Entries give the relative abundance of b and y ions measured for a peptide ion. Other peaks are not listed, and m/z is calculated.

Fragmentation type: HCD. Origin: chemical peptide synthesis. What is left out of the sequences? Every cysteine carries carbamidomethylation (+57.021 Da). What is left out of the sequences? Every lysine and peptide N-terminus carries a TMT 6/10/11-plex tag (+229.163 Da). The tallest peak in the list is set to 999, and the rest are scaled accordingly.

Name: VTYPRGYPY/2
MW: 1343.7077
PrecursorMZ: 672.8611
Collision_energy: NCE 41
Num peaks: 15
182.0812 30 y1
279.1339 999 y2
329.2386 410 b1
423.7554 180 b5^2
430.2863 599 b2
442.1973 40 y3
452.2661 70 b6^2
458.2216 120 y7^2
533.7978 40 b7^2
593.3496 809 b3
655.3198 40 y5
690.4024 50 b4
752.3726 280 y6
915.4359 120 y7
1016.4836 310 y8

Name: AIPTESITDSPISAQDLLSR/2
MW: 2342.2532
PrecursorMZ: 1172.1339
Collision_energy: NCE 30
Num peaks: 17
301.2073 437 b1
414.2914 999 b2
488.3191 250 y4
741.4344 125 b5
828.4664 62 b6
889.4738 62 y8
941.5505 125 b7
965.4918 62 y18^2
1099.6106 125 y10
1157.6251 437 b9
1186.6426 562 y11
1244.6571 125 b10
1301.6696 62 y12
1402.7173 125 y13
1602.8334 125 y15
1855.9486 62 b16
1929.9763 562 y18

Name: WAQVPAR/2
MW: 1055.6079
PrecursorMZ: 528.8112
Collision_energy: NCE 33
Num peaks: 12
175.1190 999 y1
246.1561 20 y2
343.2088 240 y3
416.2495 519 b1
442.2773 70 y4
487.2866 170 b2
570.3358 100 y5
615.3452 420 b3
641.3729 310 y6
714.4136 509 b4
811.4664 20 b5
882.5035 150 b6

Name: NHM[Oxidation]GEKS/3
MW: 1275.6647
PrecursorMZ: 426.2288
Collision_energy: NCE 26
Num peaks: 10
241.1397 694 b2^2
314.6573 749 b3^2
343.1681 250 b4^2
344.2131 194 b1
398.7072 222 y5^2
407.6894 361 b5^2
463.3078 583 y2
481.2720 999 b2
592.3503 194 y3
649.3718 916 y4